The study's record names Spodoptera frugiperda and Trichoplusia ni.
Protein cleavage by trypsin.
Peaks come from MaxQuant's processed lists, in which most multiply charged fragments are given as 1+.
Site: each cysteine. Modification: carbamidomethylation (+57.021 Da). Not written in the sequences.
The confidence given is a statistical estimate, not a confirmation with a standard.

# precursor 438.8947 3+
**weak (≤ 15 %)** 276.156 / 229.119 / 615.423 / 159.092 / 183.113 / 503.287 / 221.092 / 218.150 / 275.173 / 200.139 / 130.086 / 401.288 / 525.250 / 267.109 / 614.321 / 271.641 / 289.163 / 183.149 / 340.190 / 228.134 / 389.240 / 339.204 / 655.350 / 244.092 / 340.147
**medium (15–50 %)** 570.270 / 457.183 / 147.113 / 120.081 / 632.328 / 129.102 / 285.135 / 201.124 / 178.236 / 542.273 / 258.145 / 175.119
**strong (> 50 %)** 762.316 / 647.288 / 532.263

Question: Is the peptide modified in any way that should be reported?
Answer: The answer is no.

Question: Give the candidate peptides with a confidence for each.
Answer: FHGDLLENIEK [0.99]

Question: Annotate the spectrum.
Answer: 120.08 Imm-F, 129.10 y1-H2O, 130.09 y1-NH3, 147.11 y1, 258.15 y2-H2O, 276.16 y2, 285.14 b2, 389.24 y3, 457.18 b4, 503.29 y4, 542.27 a5, 570.27 b5, 614.32 y5-H2O, 632.33 y5

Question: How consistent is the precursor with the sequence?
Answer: Error +0.5 ppm vs. calculated m/z 438.8945.

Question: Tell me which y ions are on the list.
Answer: y1, y2, y3, y4 and y5.